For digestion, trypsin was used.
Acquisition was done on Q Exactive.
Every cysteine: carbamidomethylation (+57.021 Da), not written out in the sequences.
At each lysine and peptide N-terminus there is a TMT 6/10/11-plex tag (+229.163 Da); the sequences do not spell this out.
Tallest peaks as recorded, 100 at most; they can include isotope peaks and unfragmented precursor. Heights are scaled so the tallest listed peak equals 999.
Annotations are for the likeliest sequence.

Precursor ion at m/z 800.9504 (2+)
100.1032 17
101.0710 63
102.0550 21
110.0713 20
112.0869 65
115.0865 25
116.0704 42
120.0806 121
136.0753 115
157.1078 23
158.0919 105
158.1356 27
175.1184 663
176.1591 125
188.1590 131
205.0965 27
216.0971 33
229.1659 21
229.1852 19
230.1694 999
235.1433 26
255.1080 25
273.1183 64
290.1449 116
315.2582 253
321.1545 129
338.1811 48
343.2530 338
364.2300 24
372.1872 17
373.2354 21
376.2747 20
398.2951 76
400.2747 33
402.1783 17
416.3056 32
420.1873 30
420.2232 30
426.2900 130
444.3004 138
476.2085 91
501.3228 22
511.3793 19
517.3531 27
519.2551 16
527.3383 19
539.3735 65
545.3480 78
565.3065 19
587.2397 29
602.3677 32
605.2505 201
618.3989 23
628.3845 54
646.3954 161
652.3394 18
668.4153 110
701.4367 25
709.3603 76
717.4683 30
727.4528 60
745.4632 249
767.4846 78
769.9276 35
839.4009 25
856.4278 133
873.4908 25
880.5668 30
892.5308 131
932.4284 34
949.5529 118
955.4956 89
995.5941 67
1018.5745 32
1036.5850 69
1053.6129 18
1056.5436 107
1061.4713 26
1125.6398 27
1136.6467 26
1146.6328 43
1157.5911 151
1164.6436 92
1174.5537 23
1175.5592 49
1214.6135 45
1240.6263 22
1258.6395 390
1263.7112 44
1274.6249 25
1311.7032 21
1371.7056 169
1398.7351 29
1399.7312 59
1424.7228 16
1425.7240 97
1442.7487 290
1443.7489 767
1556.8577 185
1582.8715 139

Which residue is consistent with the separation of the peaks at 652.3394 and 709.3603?
Subtraction gives 57.0209, which matches the residue mass of glycine (G) (57.0215).

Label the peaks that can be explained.
intact tag at 230.1694, y1 at 175.1184, y11 at 1258.6395, b1 at 343.2530, a1 at 315.2582, b5 at 745.4632, b4 at 646.3954, y10 at 1157.5911, b2 at 444.3004, y7 at 856.4278, b6 at 892.5308, b2-H2O at 426.2900, y2-NH3 at 321.1545, Imm-F at 120.0806, b7 at 949.5529, Imm-Y at 136.0753, y9 at 1056.5436, y1-NH3 at 158.0919, b9 at 1164.6436, y8 at 955.4956, b3 at 545.3480, y6 at 709.3603, b8 at 1036.5850, Imm-R-NH3 at 112.0869, GSQ internal at 273.1183, Imm-Q at 101.0710, b5-H2O at 727.4528, b4-H2O at 628.3845, y2 at 338.1811, b10 at 1263.7112, b9-H2O at 1146.6328, SQ internal at 216.0971, a2 at 416.3056, b8-H2O at 1018.5745, y3-NH3 at 420.2232, FGSQ internal at 420.1873, a5 at 717.4683, FG internal at 205.0965, a3 at 517.3531, a9 at 1136.6467, GSQ-H2O internal at 255.1080, y7-NH3 at 839.4009, y1-H2O at 157.1078, a4 at 618.3989, y11-H2O at 1240.6263, y4 at 565.3065, b3-H2O at 527.3383, y5 at 652.3394, GSQV internal at 372.1872

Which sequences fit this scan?
1) LTTTVFGSQVYR 0.99

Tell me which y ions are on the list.
y1, y2, y4, y5, y6, y7, y8, y9, y10 and y11.

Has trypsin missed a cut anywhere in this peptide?
None were missed.

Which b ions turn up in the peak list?
b1, b2, b3, b4, b5, b6, b7, b8, b9 and b10.

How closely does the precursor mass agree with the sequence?
The mass error is +2.4 ppm, as the calculated m/z is 800.9484.